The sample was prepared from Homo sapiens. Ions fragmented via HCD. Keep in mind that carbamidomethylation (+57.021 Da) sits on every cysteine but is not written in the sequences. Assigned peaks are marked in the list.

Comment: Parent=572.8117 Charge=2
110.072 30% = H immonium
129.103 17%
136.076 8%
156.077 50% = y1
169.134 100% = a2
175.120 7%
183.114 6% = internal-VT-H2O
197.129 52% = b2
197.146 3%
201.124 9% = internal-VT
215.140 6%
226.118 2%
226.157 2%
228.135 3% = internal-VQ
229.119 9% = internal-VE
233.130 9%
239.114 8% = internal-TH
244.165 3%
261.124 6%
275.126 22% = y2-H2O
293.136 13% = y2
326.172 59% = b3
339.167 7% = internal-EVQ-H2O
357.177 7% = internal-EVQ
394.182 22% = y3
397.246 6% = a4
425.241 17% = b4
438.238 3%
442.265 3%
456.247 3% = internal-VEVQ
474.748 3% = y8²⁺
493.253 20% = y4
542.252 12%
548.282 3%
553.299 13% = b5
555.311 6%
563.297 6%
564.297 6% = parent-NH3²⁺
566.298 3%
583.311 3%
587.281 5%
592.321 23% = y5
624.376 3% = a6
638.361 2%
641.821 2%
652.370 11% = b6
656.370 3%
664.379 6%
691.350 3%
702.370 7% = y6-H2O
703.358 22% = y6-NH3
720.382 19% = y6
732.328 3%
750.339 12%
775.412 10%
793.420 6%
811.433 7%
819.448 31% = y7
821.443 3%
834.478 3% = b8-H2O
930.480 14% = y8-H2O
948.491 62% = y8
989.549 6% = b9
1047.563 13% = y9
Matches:
  PVEVQVVTHH (secure)
Share of listed intensity explained: 80%
Bond coverage: 9 of 9
Protein: Actin-related protein 3B (ACTR3B, Q9P1U1)
Organism: Homo sapiens